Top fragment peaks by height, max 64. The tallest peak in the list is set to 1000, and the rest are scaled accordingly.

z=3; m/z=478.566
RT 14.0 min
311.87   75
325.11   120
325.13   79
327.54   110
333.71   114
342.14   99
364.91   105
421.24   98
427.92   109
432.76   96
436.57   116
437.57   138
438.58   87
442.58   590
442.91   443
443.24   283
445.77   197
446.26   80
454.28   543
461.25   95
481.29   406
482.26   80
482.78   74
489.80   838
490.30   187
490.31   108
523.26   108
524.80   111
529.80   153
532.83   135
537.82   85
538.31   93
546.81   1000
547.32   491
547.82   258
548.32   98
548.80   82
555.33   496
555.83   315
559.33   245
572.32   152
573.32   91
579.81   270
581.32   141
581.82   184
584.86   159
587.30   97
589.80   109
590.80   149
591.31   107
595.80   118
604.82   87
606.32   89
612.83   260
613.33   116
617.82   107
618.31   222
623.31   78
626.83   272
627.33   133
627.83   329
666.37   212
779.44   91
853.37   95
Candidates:
1. TGIKHELQANC[Carbamidomethyl]Y	0.99
Modified residues: carbamidomethylation on C11
Share of listed intensity explained: 27%
Bond coverage: 7 of 11
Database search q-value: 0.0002
Taxon: Homo sapiens
Order taken from the database: T1-I3, K4-E6
Annotated peaks: b6²⁺ at 333.71; y2 at 342.14; b8²⁺ at 454.28; b9²⁺ at 489.80; b10²⁺ at 546.81; y9²⁺ at 581.82; b11²⁺ at 626.83; b6 at 666.37; b7 at 779.44

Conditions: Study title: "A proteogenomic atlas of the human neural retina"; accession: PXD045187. Sample from Homo sapiens. Sample conditions: material: neural retina; clinical group: healthy (no visual impairment). Proteins were proteolysed with chymotrypsin. The spectra were recorded on timsTOF Pro 2. Low-resolution MS/MS; allow 0.5 m/z on fragment masses.